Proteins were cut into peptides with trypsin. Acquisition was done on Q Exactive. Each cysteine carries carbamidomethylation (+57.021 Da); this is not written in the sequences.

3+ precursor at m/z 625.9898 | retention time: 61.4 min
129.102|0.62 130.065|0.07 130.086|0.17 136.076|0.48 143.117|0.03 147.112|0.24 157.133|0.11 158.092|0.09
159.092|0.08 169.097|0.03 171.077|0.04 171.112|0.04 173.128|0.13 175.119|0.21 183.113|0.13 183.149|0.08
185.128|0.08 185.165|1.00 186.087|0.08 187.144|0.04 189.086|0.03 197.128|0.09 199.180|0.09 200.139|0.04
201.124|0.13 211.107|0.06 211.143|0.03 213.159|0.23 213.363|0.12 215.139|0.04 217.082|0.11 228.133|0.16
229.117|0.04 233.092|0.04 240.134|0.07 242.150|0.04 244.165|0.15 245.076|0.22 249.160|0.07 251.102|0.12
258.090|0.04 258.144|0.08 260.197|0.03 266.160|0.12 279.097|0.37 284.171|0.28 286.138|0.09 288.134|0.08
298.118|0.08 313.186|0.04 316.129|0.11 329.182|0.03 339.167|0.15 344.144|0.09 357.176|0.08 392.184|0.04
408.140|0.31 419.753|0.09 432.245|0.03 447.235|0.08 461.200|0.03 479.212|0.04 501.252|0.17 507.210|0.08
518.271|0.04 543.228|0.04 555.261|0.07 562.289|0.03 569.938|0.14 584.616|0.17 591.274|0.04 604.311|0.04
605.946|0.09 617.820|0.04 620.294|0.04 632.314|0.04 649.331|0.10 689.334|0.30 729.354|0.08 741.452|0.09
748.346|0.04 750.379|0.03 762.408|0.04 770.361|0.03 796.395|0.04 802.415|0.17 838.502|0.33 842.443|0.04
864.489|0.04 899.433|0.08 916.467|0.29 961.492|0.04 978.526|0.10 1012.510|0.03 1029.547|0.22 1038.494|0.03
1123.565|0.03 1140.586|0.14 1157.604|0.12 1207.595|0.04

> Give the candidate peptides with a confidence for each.
VIYDEVQLNLGNAYHK
Reliability: 99%

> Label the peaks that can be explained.
147.11 → y1
284.17 → y2
447.24 → y3
518.27 → y4
632.31 → y5
689.33 → y6
802.42 → y7
916.47 → y8
1029.55 → y9
1157.60 → y10
213.16 → b2
620.29 → b5
129.10 → y1-H2O
130.09 → y1-NH3
266.16 → y2-H2O
899.43 → y8-NH3
1012.51 → y9-NH3
1140.59 → y10-NH3
185.17 → a2
339.17 → internal EVQ-H2O
344.14 → internal DEV
357.18 → internal EVQ
392.18 → internal IYD
408.14 → internal YDE
507.21 → internal YDEV
136.08 → Imm-Y

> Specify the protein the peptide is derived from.
C1q domain-containing protein (DPMN_163973, A0A9D4EUZ5), residues 298 to 313; number of other genes with the same peptide: 1.

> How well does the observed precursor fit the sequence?
The error is -2.7 ppm, given a calculated m/z of 625.9915.

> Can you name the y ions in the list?
y1, y2, y3, y4, y5, y6, y7, y8, y9 and y10.